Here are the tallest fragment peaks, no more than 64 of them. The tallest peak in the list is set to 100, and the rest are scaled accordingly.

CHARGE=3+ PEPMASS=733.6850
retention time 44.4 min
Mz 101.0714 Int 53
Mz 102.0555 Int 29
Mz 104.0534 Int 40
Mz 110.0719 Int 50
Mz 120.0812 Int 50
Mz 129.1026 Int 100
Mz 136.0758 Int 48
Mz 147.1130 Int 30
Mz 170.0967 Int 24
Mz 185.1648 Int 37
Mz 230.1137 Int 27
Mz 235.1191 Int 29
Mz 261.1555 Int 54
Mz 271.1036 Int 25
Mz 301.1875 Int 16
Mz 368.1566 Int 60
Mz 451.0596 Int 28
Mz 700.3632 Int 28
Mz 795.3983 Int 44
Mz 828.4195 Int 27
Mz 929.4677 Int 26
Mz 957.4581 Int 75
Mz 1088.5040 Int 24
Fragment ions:
m/z 147.11: y1
m/z 261.16: y2
m/z 795.40: y7
m/z 700.36: b6
m/z 828.42: b7
m/z 957.46: b8
m/z 1088.50: b9
m/z 129.10: y1-H2O
m/z 929.47: a8
m/z 230.11: int TQ
m/z 101.07: immonium Q
m/z 102.06: immonium E
m/z 104.05: immonium M
m/z 136.08: immonium Y
Likeliest peptide: VSDRELQEMSTQGSNYINK
Confidence: 0.90
Elemental formula: C90H147N27O35S; Measured neutral mass: 2198.033 Da

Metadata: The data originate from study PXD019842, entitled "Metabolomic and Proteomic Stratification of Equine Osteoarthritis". The sample analysed here came from Equus caballus. Synovial fluid treated with hyaluronidase and filtered; native or ProteoMiner-depleted; trypsin (plus Lys-C for depleted) digestion; nanoLC Q Exactive, 60, 90 or 120 min gradients. Conditions of this sample: material: synovial fluid; extract: ProteoMiner depleted. The proteins underwent trypsin digestion. The measurements were made on Q Exactive.